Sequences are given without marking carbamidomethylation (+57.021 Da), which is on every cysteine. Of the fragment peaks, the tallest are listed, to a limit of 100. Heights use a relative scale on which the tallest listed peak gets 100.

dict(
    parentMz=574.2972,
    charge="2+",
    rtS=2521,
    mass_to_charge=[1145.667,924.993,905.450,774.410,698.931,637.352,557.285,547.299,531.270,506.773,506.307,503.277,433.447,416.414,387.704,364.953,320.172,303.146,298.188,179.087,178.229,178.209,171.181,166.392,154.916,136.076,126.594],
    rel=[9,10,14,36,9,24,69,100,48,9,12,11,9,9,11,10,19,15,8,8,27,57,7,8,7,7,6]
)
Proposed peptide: K[GG]MHMFIAR
Certainty: secure
Could also be: n/a
Modified residues: a diglycine remnant of ubiquitin on K1
Calculated mass: 1146.5790 Da
Precursor mass error: +0.7 ppm
Bonds covered: 4 of 7
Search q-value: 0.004
Protein match: Zinc finger ZZ-type and EF-hand domain-containing protein 1 (ZZEF1, O43149)
Observed mass: 1146.580 Da
Order not shown by the fragments: F5-R8
Ion assignments: 387.70 y6^2+, 506.31 y4, 637.35 y5, 774.41 y6, 905.45 y7

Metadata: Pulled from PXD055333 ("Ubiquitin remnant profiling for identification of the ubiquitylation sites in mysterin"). Derived from Homo sapiens. Recorded for this sample: strain: HEK293T; material: cells; genotype: mysterin RING finger mutant (H4014N) overexpression; extract: K-ε-GG ubiquitin remnant peptide enrichment. The proteins underwent trypsin digestion. Spectra from Orbitrap Fusion Lumos, fragmentation method HCD.